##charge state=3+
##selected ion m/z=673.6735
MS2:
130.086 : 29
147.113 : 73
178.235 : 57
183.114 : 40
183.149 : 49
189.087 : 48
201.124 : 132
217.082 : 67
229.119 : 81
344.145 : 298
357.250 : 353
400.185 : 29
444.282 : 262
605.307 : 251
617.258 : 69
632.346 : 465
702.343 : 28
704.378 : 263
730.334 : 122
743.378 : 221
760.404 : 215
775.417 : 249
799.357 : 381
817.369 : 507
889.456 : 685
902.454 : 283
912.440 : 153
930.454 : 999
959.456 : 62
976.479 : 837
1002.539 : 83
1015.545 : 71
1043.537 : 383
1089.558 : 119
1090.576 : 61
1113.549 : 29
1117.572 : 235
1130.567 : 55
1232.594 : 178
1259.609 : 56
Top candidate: DDRETLSLLSEQGMSPLK - 99%
Modifications: none | Monoisotopic mass: 2017.9990 Da | Error: -0.2 ppm | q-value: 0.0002 | Organism: Spodoptera frugiperda | Observed mass: 2017.999 Da | Residues whose order the peaks leave open: D1-T5, G13-M14, P16-L17
Ion assignments:
- y1, 147.113
- y3, 357.250
- y4, 444.282
- y6, 632.346
- y7, 760.404
- y8, 889.456
- y9, 976.479
- y10, 1089.558
- b5, 617.258
- b6, 730.334
- b7, 817.369
- b8, 930.454
- b9, 1043.537
- b10, 1130.567
- b11, 1259.609
- y1-NH3, 130.086
- y7-NH3, 743.378
- y9-NH3, 959.456
- b7-H2O, 799.357
- b7-H2O^2, 400.185
- b8-H2O, 912.440
- b10-NH3, 1113.549
- a6, 702.343
- a8, 902.454
- a9, 1015.545
- internal LS-H2O, 183.114
- internal SE-CO, 189.087
- internal LS, 201.124
- internal SE, 217.082

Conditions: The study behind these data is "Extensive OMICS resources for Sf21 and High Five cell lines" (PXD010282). The study covers Spodoptera frugiperda and Trichoplusia ni. Sample details: strain: High Five; material: cells; extract: tryptic peptides, high pH reversed-phase prefractionated; method: MaxQuant Andromeda peak list, HCD FTMS. Enzymatic digestion was performed using trypsin. Fragment peaks have been charge-reduced to 1+ wherever their charge could be determined.